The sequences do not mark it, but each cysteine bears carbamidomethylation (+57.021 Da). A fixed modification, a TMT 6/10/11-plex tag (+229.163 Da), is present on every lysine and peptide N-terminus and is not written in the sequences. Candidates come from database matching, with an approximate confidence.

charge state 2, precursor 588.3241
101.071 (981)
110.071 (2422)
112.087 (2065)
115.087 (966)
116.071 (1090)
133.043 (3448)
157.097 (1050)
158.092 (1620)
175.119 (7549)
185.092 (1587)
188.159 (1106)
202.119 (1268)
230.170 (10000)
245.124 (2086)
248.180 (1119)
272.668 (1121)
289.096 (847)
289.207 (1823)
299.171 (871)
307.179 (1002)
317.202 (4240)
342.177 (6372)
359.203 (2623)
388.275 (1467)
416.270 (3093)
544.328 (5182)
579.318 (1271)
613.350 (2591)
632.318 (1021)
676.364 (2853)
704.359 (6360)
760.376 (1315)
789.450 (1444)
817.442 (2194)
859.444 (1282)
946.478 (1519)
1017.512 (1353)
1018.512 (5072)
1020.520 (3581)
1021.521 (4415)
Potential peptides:
#1 SVQCLPSR (almost certain)
Modified residues: only the fixed ones | Molecular formula: C46[13C]4H87N14[15N]O15S | Calculated mass: 1174.6331 Da | Explained intensity: 71% | Backbone bonds with an ion: 6 of 7 | Taxon: Homo sapiens | Precursor neutral mass: 1174.634 Da
Labelled peaks:
101.071 (981) "imm(Q)"
110.071 (2422) "n/a"
112.087 (2065) "imm(R-NH3)"
115.087 (966) "n/a"
116.071 (1090) "n/a"
133.043 (3448) "imm(C(cam))"
157.097 (1050) "int. PS-CO"
158.092 (1620) "y1-NH3"
175.119 (7549) "y1"
185.092 (1587) "int. PS"
188.159 (1106) "n/a"
202.119 (1268) "n/a"
230.170 (10000) "cleaved tag"
245.124 (2086) "y2-NH3"
248.180 (1119) "n/a"
272.668 (1121) "n/a"
289.096 (847) "int. QC"
289.207 (1823) "a1"
299.171 (871) "n/a"
307.179 (1002) "n/a"
317.202 (4240) "b1"
342.177 (6372) "y3-NH3"
359.203 (2623) "y3"
388.275 (1467) "a2"
416.270 (3093) "b2"
544.328 (5182) "b3"
579.318 (1271) "p-H2O²⁺"
613.350 (2591) "n/a"
632.318 (1021) "y5"
676.364 (2853) "a4"
704.359 (6360) "b4"
760.376 (1315) "y6"
789.450 (1444) "a5"
817.442 (2194) "b5"
859.444 (1282) "y7"
946.478 (1519) "n/a"
1017.512 (1353) "n/a"
1018.512 (5072) "n/a"
1020.520 (3581) "n/a"
1021.521 (4415) "n/a"

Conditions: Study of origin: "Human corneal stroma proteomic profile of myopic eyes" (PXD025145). Origin (species): Homo sapiens. The sample: run type: fraction series; material: corneal stroma tissue (surgical lenticule); clinical group: myopia; tmt channels: low myopia (3 pools) and high myopia (3 pools); fraction: fraction 8. Peptides were produced with trypsin as the protease. The peptide ions were fragmented by HCD; the mass spectrometer was Q Exactive.